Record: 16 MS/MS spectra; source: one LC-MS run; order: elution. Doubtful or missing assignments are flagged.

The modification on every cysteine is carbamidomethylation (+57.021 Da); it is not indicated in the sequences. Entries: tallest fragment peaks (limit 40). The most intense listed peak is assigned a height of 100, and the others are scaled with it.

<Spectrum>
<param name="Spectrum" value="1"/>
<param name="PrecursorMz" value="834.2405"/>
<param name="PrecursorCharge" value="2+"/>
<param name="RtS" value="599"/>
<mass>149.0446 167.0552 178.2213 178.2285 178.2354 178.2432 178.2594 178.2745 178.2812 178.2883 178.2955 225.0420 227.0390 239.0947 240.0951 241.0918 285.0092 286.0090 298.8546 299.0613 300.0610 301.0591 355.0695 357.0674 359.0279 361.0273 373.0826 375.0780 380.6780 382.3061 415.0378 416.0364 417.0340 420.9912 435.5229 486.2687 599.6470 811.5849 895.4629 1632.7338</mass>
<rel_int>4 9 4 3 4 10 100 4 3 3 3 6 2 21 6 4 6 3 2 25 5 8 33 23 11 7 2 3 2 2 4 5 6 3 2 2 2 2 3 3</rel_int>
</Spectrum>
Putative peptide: unidentified
Precursor neutral mass: 1666.466 Da

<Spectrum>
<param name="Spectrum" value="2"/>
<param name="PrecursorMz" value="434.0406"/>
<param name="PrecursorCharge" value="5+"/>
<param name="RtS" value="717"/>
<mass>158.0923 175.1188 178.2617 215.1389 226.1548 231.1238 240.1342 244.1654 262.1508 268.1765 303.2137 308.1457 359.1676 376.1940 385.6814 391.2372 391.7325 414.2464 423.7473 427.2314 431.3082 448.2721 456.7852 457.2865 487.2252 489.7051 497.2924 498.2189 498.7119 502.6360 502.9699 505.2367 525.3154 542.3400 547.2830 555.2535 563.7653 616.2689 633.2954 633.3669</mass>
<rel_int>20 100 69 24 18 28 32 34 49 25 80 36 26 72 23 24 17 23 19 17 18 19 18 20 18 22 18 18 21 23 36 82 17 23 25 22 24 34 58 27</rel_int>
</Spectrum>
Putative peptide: no reliable match
Precursor neutral mass: 2165.167 Da

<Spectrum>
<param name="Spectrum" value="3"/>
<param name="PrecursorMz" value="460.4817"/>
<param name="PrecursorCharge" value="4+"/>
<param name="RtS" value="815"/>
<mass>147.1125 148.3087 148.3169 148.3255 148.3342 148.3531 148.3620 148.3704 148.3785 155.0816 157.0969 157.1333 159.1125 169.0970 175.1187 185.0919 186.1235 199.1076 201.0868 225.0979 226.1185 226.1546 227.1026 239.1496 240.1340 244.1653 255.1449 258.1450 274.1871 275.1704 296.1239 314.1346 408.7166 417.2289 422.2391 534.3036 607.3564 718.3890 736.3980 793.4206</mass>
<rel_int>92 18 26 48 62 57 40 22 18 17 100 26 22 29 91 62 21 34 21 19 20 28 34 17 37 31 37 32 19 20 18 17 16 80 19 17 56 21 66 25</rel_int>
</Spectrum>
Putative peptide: no reliable match
Precursor neutral mass: 1837.898 Da

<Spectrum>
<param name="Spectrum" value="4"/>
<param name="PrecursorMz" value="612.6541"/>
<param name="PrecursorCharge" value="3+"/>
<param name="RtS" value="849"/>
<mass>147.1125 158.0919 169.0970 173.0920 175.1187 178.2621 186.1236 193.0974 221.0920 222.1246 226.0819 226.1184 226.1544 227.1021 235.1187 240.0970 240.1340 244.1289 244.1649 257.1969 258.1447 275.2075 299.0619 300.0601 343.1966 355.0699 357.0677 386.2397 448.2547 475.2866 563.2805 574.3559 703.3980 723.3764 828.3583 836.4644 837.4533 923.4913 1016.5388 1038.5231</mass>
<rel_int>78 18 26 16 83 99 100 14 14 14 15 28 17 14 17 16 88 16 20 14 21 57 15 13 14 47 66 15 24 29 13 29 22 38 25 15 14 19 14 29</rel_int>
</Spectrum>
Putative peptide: none found
Precursor neutral mass: 1834.940 Da

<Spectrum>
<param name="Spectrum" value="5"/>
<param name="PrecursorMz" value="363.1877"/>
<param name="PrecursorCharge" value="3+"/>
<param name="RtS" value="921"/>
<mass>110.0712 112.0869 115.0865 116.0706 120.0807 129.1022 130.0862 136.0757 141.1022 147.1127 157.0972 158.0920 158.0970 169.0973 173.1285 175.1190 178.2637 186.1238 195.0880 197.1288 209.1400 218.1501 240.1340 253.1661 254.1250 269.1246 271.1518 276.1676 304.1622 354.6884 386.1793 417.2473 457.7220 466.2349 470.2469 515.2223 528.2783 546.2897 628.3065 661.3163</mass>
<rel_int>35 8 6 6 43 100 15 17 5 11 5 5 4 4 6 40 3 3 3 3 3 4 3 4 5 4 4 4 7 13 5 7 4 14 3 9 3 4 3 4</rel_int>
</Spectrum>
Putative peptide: QQREEELR 70% / ERQEQLER 10% / none of these 20%
More than one peptide fits the precursor and some of the fragments.
Precursor neutral mass: 1086.541 Da
Fragment annotation for the first candidate:
* 112.0869 = immonium R-NH3
* 158.0920 = y1-NH3
* 175.1190 = y1
* 417.2473 = y3
* 528.2783 = y4-H2O
* 546.2897 = y4

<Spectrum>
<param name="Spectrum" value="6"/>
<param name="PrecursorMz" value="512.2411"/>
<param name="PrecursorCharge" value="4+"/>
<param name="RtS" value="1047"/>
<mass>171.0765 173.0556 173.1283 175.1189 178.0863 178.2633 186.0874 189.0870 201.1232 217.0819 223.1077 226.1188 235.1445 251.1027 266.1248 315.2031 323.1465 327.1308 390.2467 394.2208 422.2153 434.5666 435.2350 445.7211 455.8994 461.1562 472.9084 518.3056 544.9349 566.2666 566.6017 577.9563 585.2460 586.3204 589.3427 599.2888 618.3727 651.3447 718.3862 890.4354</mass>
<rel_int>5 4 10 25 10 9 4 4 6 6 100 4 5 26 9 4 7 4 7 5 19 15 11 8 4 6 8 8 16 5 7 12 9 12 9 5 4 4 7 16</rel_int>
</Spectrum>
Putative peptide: none found
Precursor neutral mass: 2044.935 Da

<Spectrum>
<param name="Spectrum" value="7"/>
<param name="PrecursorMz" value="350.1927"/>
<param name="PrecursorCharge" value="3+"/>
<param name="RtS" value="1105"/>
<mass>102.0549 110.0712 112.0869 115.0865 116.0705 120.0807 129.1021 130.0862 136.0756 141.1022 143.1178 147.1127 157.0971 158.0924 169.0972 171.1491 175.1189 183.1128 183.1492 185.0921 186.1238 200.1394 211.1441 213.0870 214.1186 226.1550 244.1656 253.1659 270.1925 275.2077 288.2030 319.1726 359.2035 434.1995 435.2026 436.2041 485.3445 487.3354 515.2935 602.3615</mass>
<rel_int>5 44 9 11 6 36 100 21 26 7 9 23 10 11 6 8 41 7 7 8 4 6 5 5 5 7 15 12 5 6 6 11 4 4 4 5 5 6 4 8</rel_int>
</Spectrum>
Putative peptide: no peptide assigned
Precursor neutral mass: 1047.556 Da

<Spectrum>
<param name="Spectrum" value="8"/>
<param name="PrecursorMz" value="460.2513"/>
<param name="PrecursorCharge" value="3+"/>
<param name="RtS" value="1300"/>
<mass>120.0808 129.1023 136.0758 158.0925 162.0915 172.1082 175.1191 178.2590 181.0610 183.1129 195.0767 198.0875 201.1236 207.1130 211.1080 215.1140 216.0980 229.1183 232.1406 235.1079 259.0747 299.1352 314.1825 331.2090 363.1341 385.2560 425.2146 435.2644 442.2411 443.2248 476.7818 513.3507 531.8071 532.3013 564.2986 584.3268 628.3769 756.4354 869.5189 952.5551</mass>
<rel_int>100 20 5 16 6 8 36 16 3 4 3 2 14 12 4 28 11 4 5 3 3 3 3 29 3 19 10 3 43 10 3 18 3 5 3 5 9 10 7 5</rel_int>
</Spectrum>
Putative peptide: none found
Precursor neutral mass: 1377.732 Da
A peptide near this m/z would explain some peaks: FSQM(+15.99)LQDKPLR/3 at m/z 460.24, with y1 175.1191, b2 235.1079, y3 385.2560, y4 513.3507, y5 628.3769, y6 756.4354, y7 869.5189

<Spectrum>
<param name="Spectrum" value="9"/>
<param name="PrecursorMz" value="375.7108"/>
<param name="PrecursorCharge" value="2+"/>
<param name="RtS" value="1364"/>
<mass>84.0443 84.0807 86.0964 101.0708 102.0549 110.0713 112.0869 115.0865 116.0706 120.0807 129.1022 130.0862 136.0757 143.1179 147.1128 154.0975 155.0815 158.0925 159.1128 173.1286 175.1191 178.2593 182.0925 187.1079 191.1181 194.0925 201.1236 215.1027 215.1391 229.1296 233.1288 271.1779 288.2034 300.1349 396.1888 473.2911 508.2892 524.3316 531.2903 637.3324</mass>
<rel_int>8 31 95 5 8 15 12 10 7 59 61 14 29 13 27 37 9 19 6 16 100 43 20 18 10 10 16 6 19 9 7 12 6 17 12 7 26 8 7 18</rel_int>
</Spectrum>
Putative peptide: unidentified
Precursor neutral mass: 749.407 Da

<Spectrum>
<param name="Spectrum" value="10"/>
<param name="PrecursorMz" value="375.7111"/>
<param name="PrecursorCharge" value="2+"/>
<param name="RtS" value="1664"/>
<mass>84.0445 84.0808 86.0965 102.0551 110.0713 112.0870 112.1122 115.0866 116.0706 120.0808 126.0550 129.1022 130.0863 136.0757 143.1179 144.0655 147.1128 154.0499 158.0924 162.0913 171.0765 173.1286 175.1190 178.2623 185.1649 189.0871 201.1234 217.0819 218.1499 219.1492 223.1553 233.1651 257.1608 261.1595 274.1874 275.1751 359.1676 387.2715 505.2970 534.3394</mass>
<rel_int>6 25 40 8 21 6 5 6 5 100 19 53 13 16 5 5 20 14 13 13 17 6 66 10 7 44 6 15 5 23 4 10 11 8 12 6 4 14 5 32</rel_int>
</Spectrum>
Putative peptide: no peptide assigned
Precursor neutral mass: 749.408 Da

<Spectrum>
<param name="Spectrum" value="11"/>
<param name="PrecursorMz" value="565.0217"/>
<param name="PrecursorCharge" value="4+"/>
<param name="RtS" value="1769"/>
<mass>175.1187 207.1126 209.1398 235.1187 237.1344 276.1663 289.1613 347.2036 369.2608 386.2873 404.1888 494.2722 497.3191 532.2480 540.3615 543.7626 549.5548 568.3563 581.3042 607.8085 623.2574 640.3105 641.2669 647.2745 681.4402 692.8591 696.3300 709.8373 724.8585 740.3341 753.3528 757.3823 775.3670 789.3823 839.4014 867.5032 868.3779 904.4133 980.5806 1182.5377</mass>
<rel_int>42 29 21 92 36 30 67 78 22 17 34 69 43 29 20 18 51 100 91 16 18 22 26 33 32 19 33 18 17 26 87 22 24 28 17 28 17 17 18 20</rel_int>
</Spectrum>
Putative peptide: not identified
Precursor neutral mass: 2256.058 Da
A peptide near this m/z would explain some peaks: RVLQALEGLK/2 at m/z 563.85, with b3 369.2608, b4 497.3191, b5 568.3563, b6 681.4402, b8 867.5032

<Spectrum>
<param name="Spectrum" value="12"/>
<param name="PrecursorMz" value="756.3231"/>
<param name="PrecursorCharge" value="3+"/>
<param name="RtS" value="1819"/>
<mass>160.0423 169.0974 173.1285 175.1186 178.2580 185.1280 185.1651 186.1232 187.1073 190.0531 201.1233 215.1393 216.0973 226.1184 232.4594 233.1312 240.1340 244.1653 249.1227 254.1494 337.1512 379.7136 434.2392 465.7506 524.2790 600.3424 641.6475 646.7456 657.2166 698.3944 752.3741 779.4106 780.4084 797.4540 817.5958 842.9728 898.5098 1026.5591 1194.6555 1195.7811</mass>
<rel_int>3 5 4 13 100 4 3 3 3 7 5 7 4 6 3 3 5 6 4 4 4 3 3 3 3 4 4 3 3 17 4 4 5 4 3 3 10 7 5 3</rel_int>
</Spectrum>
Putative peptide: unknown
Precursor neutral mass: 2265.947 Da

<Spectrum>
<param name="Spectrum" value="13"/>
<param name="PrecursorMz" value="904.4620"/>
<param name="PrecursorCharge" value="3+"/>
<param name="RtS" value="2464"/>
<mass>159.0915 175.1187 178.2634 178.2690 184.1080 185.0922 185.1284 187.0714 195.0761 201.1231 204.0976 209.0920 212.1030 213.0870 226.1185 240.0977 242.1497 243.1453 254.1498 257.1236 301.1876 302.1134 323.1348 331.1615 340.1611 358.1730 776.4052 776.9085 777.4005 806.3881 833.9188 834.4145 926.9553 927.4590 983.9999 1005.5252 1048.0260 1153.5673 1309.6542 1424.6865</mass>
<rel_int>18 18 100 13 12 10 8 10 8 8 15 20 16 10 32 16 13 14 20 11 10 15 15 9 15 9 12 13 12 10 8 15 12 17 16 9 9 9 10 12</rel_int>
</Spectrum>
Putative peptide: none found
Precursor neutral mass: 2710.364 Da

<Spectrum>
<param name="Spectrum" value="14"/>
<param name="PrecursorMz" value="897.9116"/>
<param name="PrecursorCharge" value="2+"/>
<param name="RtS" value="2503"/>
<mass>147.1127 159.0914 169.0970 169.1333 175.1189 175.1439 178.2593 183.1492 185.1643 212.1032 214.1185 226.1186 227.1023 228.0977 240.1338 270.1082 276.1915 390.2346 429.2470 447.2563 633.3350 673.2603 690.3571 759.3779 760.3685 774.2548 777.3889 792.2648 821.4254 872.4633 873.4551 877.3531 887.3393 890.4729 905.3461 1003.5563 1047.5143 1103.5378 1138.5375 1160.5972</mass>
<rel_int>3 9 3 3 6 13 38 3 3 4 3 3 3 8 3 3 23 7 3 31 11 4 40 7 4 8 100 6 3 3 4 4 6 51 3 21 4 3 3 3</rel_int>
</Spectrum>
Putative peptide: no peptide assigned
Precursor neutral mass: 1793.809 Da

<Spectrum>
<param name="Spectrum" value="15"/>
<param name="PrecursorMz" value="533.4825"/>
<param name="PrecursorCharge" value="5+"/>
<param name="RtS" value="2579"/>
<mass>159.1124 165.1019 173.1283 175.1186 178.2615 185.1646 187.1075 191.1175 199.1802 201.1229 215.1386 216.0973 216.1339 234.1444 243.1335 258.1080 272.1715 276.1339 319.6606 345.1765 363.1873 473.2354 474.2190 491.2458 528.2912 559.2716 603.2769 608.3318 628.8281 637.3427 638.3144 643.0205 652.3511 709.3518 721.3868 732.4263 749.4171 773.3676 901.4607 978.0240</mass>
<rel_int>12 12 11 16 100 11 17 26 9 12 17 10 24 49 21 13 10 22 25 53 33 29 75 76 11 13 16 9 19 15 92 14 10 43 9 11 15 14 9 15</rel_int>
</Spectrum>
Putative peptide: no peptide assigned
Precursor neutral mass: 2662.376 Da

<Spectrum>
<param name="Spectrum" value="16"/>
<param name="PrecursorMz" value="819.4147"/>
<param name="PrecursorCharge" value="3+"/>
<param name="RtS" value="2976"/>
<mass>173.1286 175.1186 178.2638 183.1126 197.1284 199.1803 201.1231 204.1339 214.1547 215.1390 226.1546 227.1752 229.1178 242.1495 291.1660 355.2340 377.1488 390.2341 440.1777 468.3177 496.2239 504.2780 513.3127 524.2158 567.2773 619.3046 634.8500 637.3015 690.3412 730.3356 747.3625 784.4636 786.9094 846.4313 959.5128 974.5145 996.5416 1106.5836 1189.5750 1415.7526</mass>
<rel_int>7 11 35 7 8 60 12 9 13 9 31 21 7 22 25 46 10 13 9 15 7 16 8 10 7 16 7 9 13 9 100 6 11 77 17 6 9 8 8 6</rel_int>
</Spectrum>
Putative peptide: no reliable match
Precursor neutral mass: 2455.222 Da

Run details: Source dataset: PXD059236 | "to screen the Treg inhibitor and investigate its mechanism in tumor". Organism: Homo sapiens. The sample: strain: HEK293T expressing RUNX1-Clu-Myc; genotype: overexpression of RUNX1-Clu-Myc; treatment: MG132 then Lanatoside C; dose: MG132 5 µM; time: MG132 1 h, then Lanatoside C 6 h. Proteins were subjected to digestion with trypsin. Instrument: Orbitrap Fusion Lumos (fragmentation by HCD).